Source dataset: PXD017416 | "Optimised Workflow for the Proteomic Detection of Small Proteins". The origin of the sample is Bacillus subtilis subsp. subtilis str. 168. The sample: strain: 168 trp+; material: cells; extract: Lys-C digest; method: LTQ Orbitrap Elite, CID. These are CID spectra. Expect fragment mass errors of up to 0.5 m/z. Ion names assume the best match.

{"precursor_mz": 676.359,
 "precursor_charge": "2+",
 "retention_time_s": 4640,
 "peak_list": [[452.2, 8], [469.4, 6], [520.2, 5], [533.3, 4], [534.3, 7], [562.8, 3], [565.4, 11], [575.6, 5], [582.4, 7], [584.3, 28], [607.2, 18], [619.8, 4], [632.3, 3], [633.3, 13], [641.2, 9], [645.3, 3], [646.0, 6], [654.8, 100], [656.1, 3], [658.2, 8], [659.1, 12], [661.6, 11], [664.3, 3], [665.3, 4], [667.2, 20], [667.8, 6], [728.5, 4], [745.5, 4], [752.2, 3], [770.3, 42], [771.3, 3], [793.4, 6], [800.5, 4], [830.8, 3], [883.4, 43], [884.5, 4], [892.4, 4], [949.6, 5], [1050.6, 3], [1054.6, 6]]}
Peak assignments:
y(4)	520.2
y(5) +S	607.2
y(6) +Y	770.3
y(7) +I	883.4
y(8) +K[+43.0058]	1054.6
y(9)++ +L	584.3
y(10)++ +A	619.8
b(4)	469.4
b(5) +I	582.4
b(6) +Y	745.5
y(6)-H2O	752.2
b(4)-NH3	452.2
b(5)-NH3	565.4
precursor-H2O++	667.2
y(6) 13C	771.3
y(7) 13C	884.5
Match: LALK[+43.0058]IYSDEEK (fairly high)
Modifications: carbamylation on K4
Formula: C60H98N14O21
Calculated mass: 1350.7031 Da
Share of listed intensity explained: 48%
Bonds covered: 7 of 10
Source protein: DNA-directed RNA polymerase subunit alpha (rpoA, P20429)
Protein positions: 85-95
Neutral mass: 1350.703 Da